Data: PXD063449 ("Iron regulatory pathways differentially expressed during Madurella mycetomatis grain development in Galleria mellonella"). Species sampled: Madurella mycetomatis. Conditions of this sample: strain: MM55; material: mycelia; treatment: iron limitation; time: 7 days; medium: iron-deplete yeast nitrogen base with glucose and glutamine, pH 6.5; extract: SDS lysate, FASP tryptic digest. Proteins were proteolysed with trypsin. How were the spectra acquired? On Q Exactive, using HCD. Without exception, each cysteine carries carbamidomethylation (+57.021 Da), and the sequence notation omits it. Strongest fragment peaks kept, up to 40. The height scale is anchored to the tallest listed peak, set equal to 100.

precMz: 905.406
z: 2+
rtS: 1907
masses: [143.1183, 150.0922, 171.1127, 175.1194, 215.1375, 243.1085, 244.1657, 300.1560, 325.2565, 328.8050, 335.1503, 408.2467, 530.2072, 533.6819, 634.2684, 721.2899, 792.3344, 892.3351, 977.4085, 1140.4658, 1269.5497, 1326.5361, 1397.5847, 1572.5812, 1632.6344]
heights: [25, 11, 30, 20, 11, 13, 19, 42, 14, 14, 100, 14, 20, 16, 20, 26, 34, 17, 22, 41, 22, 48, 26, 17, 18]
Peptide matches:
1. AVELAGEYNAASSPDCR (prob. 0.99)
Molecular formula: C74H116N22O29S
Share of listed intensity explained: 71%
From protein: Amidohydrolase YtcJ (MMYC01_203521, A0A175W729)
Observed mass: 1808.797 Da
Order not fixed by the main ion series: A1-V2, G6-E7, N9-A10, S13-D15
Peak identities: 143.1183: a2 | 171.1127: b2 | 175.1194: y1 | 300.1560: b3 | 335.1503: y2 | 530.2072: y4-NH3 | 634.2684: y5 | 721.2899: y6 | 792.3344: y7 | 977.4085: y9 | 1140.4658: y10 | 1326.5361: y12 | 1397.5847: y13